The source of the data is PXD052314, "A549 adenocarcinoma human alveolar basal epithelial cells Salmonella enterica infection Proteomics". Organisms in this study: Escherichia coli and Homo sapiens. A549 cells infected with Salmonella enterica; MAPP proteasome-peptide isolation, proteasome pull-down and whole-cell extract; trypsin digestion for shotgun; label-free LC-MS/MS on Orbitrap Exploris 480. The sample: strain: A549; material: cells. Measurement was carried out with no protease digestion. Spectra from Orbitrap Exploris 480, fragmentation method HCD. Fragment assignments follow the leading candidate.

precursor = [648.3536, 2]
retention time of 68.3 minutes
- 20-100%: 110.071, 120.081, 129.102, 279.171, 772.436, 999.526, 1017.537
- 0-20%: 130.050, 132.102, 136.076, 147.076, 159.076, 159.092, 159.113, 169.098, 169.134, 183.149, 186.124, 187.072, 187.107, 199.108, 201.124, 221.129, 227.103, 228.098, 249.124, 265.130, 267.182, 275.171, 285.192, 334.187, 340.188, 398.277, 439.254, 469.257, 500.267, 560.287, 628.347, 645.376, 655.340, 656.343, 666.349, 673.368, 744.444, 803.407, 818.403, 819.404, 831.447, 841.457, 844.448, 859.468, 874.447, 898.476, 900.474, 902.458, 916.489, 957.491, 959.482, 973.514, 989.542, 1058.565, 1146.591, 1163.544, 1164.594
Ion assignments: 132.10: y1, 279.17: y2, 334.19: b3, 560.29: b5, 673.37: b6, 772.44: b7, 859.47: b8, 916.49: b9, 1017.54: b10, 841.46: b8-H2O, 898.48: b9-H2O, 999.53: b10-H2O, 500.27: b10-H2O^2+, 1146.59: b11-H2O, 169.13: a2, 645.38: a6, 744.44: a7, 989.54: a10, 159.08: int GT, 159.11: int VS-CO, 169.10: int VS-H2O, 187.11: int VS, 199.11: int PE-CO, 221.13: int TF-CO, 227.10: int PE, 249.12: int TF, 340.19: int PEL, 439.25: int PELV, 110.07: immonium H, 120.08: immonium F
Candidate sequences:
1. PVHPELVSGTFL (0.99)
Mods: none; Formula: C61H94N14O17; Calculated mass: 1294.6921 Da; Explained intensity: 67%; Cleavages seen: 8 of 11; Source protein: DNA replication licensing factor MCM6 (MCM6, Q14566); Organism: Homo sapiens; Order not shown by the fragments: P1-H3, P4-E5